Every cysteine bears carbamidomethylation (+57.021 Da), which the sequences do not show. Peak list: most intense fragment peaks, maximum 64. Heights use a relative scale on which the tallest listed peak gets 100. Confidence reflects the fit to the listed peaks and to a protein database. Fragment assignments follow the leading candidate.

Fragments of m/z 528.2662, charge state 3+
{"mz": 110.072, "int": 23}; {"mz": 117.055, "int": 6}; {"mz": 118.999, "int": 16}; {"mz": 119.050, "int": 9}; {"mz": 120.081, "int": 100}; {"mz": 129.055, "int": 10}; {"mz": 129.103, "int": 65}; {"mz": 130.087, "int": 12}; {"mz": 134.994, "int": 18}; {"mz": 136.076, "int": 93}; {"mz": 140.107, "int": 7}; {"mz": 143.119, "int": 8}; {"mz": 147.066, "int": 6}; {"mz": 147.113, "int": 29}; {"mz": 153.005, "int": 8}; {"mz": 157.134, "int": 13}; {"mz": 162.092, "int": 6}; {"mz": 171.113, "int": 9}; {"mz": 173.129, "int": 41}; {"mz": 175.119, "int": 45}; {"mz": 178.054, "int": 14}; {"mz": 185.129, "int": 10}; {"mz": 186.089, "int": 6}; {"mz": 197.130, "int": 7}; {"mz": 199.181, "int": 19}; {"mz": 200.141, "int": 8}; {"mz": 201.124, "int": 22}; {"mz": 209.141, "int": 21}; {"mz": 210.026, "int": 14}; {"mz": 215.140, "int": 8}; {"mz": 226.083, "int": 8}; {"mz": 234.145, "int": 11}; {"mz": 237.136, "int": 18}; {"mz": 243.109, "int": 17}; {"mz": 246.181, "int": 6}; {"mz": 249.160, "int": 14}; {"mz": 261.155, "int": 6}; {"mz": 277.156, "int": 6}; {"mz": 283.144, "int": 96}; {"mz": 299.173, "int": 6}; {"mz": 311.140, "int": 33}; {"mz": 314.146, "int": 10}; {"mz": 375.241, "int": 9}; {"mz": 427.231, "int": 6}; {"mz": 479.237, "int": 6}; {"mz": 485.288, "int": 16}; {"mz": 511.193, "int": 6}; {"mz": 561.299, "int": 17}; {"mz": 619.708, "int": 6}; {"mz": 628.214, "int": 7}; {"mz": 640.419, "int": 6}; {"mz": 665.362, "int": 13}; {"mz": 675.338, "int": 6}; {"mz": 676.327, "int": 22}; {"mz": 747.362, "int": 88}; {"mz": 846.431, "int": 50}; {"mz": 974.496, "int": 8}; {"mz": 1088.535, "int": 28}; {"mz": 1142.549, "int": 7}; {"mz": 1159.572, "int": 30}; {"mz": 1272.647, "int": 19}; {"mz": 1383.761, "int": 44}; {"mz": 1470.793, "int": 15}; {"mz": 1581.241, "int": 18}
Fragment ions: immonium F (120.081) | immonium Y (136.076) | int(VA-28) (143.119) | int(LA-28) (157.134) | int(VA) (171.113) | y1 (175.119) | int(LA) (185.129) | int(AN) (186.089) | int(NQ) (243.109) | int(YL-28) (249.160) | int(YL) (277.156) | a2 (283.144) | int(LAN) (299.173) | b2 (311.140) | int(ANQ) (314.146) | int(LANQ) (427.231) | y8-17^2+ (479.237) | y4 (561.299) | y5 (676.327) | y6 (747.362) | y7 (846.431) | y8 (974.496) | y9 (1088.535) | y10-17 (1142.549) | y10 (1159.572) | y11 (1272.647)
Rank 1: FYLANQVADEKER (high, 99%)
Molecular formula: C70H107N19O23; Theoretical neutral mass: 1581.7787 Da; Precursor error: -1.2 ppm; Explained intensity: 57%; Backbone bonds with an ion: 9 of 12; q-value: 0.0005; Protein's organism: Saccharomyces cerevisiae; Order not shown by the fragments: F1-Y2, E10-E12

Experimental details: The study's record names Chlamydomonas reinhardtii and Saccharomyces cerevisiae. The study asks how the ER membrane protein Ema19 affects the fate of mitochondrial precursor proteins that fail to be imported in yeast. Yeast grown in full glucose medium, glass-bead lysis, GFP-Trap pull-down, on-bead trypsin digest, C18 stage tips; 30 cm C18 column, 90 min gradient, Q Exactive HF, data-dependent top15 HCD. Recorded for this sample: material: cell lysate; medium: full medium with 2% glucose; extract: GFP-Trap co-immunoprecipitation, on-bead tryptic digest. The digest was prepared with trypsin. The mass spectrometer used for acquisition was Q Exactive HF. These are deconvoluted peaks, so an ion of higher charge, the precursor included, can appear at its 1+ m/z.